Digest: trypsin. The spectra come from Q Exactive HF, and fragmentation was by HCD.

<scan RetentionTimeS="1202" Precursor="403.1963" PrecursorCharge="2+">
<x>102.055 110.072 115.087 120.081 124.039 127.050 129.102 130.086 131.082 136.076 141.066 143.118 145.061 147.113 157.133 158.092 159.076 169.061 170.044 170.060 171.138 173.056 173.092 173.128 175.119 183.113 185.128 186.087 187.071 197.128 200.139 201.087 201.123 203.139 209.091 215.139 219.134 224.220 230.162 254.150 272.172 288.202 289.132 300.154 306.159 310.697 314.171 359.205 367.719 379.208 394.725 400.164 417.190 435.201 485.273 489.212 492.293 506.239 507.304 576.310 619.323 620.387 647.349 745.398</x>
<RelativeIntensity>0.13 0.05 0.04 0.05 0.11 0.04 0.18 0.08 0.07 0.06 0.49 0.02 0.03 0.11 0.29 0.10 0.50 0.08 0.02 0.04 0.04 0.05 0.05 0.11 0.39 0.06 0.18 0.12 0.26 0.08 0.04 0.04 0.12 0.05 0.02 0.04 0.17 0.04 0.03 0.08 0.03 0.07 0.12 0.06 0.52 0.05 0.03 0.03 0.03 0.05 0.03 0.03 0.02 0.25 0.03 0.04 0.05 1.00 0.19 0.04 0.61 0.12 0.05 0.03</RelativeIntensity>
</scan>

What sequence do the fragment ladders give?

A precursor at m/z 403.1963 with charge 2+ means a neutral mass of 804.378 Da.

y-ion ladder, read starting at the C-terminus, from H2O plus a proton (19.018):
y1 175.119: +156.101 = R
y2 306.159: +131.040 = M
y3 435.201: +129.042 = E
y4 506.239: +71.038 = A
y5 619.323: +113.084 = L/I
Remaining mass between the last y ion and MH+: 186.06 = a gap consistent with W, or A + D, or E + G

b series, N-terminal end first, starting from the mass of a proton (1.007):
b? 187.071: +186.064 = a gap consistent with W, or A + D, or E + G
b? 300.154: +113.083 = L/I

Together the steps give [186.064]LAEMR, with each open stretch written as its mass. L is written for L/I.

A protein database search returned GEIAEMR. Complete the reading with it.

GE weighs 186.064, for the gap of 186.064.
Peptide mass: 804.380 Da (calculated).

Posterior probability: 98%
What each peak is: y4 506.239; y5 619.323; y2 306.159; a2 159.076; y1 175.119; internal IA-CO 157.133; b2 187.071; y3 435.201; internal IA 185.128; immonium E 102.055; y2-NH3 289.132; y1-NH3 158.092; b2-H2O 169.061; b3 300.154; internal AE-CO 173.092; internal AE 201.087; y4-NH3 489.212; internal EIA 314.171; y3-H2O 417.190